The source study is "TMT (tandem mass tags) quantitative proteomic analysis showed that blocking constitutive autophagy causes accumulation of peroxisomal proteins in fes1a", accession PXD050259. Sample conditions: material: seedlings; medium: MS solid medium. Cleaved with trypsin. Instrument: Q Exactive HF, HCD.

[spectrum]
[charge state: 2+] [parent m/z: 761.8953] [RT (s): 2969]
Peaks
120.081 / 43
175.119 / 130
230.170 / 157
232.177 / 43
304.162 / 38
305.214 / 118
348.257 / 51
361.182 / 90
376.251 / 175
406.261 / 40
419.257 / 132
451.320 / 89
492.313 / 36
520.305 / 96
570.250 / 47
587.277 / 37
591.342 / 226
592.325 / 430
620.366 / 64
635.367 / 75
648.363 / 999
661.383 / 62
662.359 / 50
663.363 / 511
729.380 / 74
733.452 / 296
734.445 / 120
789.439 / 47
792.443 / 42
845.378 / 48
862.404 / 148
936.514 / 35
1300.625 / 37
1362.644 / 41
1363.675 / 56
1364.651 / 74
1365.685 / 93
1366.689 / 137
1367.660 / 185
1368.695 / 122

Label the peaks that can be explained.
175.119 [y1 +R]; 304.162 [y2 +E]; 361.182 [y3 +G]; 587.277 [y5 +PE]; 862.404 [y7 +QF]; 376.251 [b1 +[+304.2071]-A]; 661.383 [b4 +LGD]; 789.439 [b5 +Q]; 936.514 [b6 +F]; 570.250 [y5-NH3]; 845.378 [y7-NH3]; 348.257 [a1]; 120.081 [F immonium]; 305.214 [intact tag]

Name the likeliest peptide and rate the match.
[+304.2071]-ALGDQFPEGER, 0.99

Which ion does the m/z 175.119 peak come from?
The signal at m/z 175.119 is annotated y1: the last residue (R), charge 1+.

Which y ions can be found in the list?
y1, y2, y3, y5 and y7.